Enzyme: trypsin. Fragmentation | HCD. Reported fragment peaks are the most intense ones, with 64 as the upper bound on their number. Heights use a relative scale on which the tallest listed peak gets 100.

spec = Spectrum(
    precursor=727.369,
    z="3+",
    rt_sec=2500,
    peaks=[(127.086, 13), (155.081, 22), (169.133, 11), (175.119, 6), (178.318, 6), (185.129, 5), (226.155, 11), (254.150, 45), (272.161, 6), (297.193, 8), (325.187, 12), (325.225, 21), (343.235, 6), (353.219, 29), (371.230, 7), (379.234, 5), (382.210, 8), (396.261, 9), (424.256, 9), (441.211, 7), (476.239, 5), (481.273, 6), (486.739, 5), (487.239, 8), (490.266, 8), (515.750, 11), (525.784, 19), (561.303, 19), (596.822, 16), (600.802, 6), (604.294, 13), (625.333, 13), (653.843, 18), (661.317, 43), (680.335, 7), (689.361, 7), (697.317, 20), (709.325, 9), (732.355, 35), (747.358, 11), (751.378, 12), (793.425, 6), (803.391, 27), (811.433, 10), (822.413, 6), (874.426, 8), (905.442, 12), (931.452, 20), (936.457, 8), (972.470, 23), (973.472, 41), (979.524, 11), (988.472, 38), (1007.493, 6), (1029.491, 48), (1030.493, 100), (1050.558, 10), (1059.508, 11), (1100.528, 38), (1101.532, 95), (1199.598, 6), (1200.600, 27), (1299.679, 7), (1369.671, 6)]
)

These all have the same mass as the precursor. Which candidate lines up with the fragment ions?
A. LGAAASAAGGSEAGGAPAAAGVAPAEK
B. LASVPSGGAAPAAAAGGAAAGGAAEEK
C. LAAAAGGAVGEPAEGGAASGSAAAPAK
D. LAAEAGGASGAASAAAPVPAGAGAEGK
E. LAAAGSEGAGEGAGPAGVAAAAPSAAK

B.

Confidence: 0.99
Marked peaks:
254.150: b3-18
661.317: y7
988.472: y12
732.355: y8
353.219: b4-18
803.391: y9
931.452: y11
604.294: y6
905.442: y23(2+)
1059.508: y13
979.524: b12
811.433: b10
1050.558: b13
874.426: y10
382.210: int(PAAAA)
371.230: b4
441.211: int(PSGGAA)
272.161: b3
1369.671: y17
793.425: b10-18
343.235: a4
476.239: y4
185.129: b2